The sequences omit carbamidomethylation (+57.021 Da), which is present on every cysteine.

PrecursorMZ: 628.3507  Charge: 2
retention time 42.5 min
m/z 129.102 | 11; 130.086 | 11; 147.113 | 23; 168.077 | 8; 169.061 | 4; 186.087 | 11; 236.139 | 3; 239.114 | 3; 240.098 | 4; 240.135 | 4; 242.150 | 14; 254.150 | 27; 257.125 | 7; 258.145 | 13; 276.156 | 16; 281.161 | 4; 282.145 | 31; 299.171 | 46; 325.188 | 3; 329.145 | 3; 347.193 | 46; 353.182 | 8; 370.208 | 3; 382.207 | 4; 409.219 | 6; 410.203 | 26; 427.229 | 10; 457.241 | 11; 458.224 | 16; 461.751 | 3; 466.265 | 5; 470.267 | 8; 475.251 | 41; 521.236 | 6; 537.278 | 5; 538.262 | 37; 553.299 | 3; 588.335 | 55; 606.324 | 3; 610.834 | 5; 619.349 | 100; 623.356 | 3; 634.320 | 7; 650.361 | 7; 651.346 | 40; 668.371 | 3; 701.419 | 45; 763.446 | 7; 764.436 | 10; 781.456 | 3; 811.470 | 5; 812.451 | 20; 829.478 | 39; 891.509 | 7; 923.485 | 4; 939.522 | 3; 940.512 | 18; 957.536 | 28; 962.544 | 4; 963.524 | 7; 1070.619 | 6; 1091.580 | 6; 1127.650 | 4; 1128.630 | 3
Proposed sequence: QGIQQLLQAEK (99%)
PTMs: none; Chemical formula: C54H94N16O18; Theoretical neutral mass: 1254.6932 Da; Matched intensity: 90%; Backbone bonds with an ion: 10 of 10; Order not shown by the fragments: none
Peak annotations:
m/z 129.102 | 11 <y1-H2O>; 130.086 | 11 <y1-NH3>; 147.113 | 23 <y1>; 168.077 | 8 <b2-H2O>; 169.061 | 4 <b2-NH3>; 186.087 | 11 <b2>; 236.139 | 3 <n/a>; 239.114 | 3 <n/a>; 240.098 | 4 <n/a>; 240.135 | 4 <n/a>; 242.150 | 14 <internal-IQ>; 254.150 | 27 <n/a>; 257.125 | 7 <internal-QQ>; 258.145 | 13 <y2-H2O>; 276.156 | 16 <y2>; 281.161 | 4 <b3-H2O>; 282.145 | 31 <b3-NH3>; 299.171 | 46 <b3>; 325.188 | 3 <n/a>; 329.145 | 3 <internal-QAE>; 347.193 | 46 <y3>; 353.182 | 8 <n/a>; 370.208 | 3 <internal-IQQ>; 382.207 | 4 <n/a>; 409.219 | 6 <b4-H2O>; 410.203 | 26 <b4-NH3>; 427.229 | 10 <b4>; 457.241 | 11 <y4-H2O>; 458.224 | 16 <y4-NH3>; 461.751 | 3 <n/a>; 466.265 | 5 <n/a>; 470.267 | 8 <y8-H2O^2>; 475.251 | 41 <y4>; 521.236 | 6 <n/a>; 537.278 | 5 <b5-H2O>; 538.262 | 37 <b5-NH3>; 553.299 | 3 <n/a>; 588.335 | 55 <y5>; 606.324 | 3 <n/a>; 610.834 | 5 <n/a>; 619.349 | 100 <precursor-H2O^2>; 623.356 | 3 <n/a>; 634.320 | 7 <n/a>; 650.361 | 7 <b6-H2O>; 651.346 | 40 <b6-NH3>; 668.371 | 3 <b6>; 701.419 | 45 <y6>; 763.446 | 7 <b7-H2O>; 764.436 | 10 <b7-NH3>; 781.456 | 3 <b7>; 811.470 | 5 <y7-H2O>; 812.451 | 20 <y7-NH3>; 829.478 | 39 <y7>; 891.509 | 7 <b8-H2O>; 923.485 | 4 <n/a>; 939.522 | 3 <y8-H2O>; 940.512 | 18 <y8-NH3>; 957.536 | 28 <y8>; 962.544 | 4 <b9-H2O>; 963.524 | 7 <b9-NH3>; 1070.619 | 6 <y9>; 1091.580 | 6 <b10-H2O>; 1127.650 | 4 <y10>; 1128.630 | 3 <n/a>

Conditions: Sample organism: Homo sapiens. Fragmentation method: HCD.